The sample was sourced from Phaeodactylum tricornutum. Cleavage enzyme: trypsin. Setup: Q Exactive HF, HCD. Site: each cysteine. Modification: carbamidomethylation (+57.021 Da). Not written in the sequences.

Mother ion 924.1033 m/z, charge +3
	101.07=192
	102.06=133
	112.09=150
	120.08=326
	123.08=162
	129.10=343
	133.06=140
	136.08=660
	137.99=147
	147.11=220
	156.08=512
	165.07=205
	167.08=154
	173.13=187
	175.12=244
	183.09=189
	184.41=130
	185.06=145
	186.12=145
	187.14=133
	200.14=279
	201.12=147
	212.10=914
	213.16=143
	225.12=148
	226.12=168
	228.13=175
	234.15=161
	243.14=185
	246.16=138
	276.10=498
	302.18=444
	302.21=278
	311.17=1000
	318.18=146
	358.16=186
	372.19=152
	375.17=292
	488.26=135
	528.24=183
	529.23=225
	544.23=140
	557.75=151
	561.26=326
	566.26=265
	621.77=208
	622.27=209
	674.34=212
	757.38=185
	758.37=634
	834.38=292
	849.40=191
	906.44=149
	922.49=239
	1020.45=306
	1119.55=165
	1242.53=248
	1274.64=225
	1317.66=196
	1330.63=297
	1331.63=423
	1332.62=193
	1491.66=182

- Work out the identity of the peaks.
  147.11	y1 +K
318.18	y3 +NG
561.26	y6 +GDA
674.34	y7 +I
834.38	y8 +C
1020.45	y9 +W
1330.63	y12 +PNV
276.10	b2 +M(ox)Q
375.17	b3 +V
488.26	b4 +L
529.23	b9^2
557.75	b10^2 +G
1242.53	b11 +Q
621.77	b11^2
129.10	y1-H2O
186.12	y2-H2O
372.19	y4-NH3
544.23	y6-NH3
212.10	b2-CH4SO
311.17	b3-CH4SO
101.07	Q immonium
102.06	E immonium
622.27	b11^2 iso1
1331.63	y12 iso1

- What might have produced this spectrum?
  M(ox)QVLTSHEDGQVVPNVWCIGDANGK (prob. 0.99)

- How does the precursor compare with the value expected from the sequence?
  Theory gives m/z 924.1023; the error is then +1.1 ppm.

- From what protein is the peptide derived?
  Lipoamide dehydrogenase (pDLDH1, B7G9G3), residues 367 to 391.

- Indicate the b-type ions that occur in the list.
  b2, b3, b4, b9, b10 and b11.